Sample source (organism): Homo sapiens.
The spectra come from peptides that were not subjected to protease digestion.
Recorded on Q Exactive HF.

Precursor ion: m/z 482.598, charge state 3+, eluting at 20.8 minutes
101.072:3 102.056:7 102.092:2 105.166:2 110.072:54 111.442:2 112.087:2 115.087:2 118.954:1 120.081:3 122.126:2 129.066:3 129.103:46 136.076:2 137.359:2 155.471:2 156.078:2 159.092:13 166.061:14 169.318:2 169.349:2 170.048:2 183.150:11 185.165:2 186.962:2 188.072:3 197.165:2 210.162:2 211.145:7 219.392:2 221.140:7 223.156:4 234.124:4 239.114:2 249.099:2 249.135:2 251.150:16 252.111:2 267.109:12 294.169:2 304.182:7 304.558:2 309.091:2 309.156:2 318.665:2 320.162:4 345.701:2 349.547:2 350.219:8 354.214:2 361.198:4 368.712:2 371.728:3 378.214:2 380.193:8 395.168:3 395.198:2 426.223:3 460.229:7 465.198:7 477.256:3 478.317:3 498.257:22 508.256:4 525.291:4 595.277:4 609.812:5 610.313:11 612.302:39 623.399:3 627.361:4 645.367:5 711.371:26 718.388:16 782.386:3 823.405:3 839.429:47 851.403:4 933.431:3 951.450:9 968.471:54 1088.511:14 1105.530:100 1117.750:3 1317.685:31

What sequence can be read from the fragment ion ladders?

The precursor at m/z 482.598, charge 3+, has a neutral mass of 1444.772 Da.

The y series is read from the C-terminus and starts from water plus a proton (19.018):
y2 361.198: +342.180 = a mass that would fit R + W
y3 498.257: +137.059 = H
y4 612.302: +114.045 = N
y5 711.371: +99.069 = V
y6 839.429: +128.058 = Q
y7 968.471: +129.042 = E
y8 1105.530: +137.059 = H
y10 1317.685: +212.155 = a mass that would fit L/I + V
Between the last y ion and the whole peptide (MH+): 128.09 = K

Result: K{212.155}HEQVNH{342.180}, incomplete where a mass is shown.

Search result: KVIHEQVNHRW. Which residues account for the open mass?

212.155 Da is VI, whose residues add up to 212.152.
342.180 Da is RW, whose residues add up to 342.180.
Its calculated mass is 1444.769 Da, and the precursor gives 1444.772.

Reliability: very strong
Peak assignments: y2 361.20; y3 498.26; y4 612.30; y5 711.37; y6 839.43; y7 968.47; y8 1105.53; y9 2+ 609.81; y10 1317.69; b4 478.32; b5 2+ 304.18; y4-NH3 595.28; y7-NH3 951.45; y8-NH3 1088.51; b2-H2O 210.16; b2-NH3 211.15; b6-NH3 718.39; internal IH-CO 223.16; internal HE-CO 239.11; internal HE-H2O 249.10; internal IH 251.15; internal NH 252.11; internal HE 267.11; internal HR 294.17; internal VIH 350.22; internal IHE 380.19; internal HEQ 395.17; internal IHEQ 508.26; Q immonium 101.07; E immonium 102.06; H immonium 110.07; R-NH3 immonium 112.09; W immonium 159.09